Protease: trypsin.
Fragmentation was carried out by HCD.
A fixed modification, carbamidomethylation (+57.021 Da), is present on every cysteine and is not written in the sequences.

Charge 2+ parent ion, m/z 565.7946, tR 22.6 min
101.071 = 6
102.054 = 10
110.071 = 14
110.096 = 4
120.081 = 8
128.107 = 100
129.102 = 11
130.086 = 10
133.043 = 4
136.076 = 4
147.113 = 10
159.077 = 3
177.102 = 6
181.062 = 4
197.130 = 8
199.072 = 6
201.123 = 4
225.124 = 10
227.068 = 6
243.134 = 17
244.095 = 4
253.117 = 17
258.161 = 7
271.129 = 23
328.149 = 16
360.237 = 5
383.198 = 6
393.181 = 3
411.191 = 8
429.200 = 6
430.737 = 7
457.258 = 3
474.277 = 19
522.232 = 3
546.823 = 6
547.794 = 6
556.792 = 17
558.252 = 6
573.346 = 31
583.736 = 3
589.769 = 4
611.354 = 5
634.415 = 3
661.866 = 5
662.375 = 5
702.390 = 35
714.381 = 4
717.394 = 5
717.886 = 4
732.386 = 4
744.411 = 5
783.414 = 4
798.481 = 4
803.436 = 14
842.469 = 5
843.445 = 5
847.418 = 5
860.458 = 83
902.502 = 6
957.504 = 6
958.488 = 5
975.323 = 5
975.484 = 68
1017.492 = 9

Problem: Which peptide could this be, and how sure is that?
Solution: [Acetyl]-LDGTEVNGRK
Probability: 0.99

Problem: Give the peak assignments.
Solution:
ion	m/z
immonium E	102.054
a1	128.107
y1-H2O	129.102
y1-NH3	130.086
y1	147.113
GT internal	159.077
a2	243.134
b2-H2O	253.117
b2	271.129
b3	328.149
y3	360.237
b4-H2O	411.191
b4	429.200
y8(2+)	430.737
y4	474.277
precursor-H2O(2+)	556.792
y5	573.346
y6	702.390
y7	803.436
y8	860.458
y9	975.484

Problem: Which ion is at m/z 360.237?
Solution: The signal at m/z 360.237 is annotated y3: the last 3 residues (GRK), charge 1+.

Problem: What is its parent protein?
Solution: Serine/arginine-rich splicing factor 4 (SRSF4, Q08170), residues 160 to 169.

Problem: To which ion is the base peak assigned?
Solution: For m/z 128.107, the assignment is a1: the first residue (L), charge 1+, minus CO.

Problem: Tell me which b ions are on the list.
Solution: b2, b3 and b4.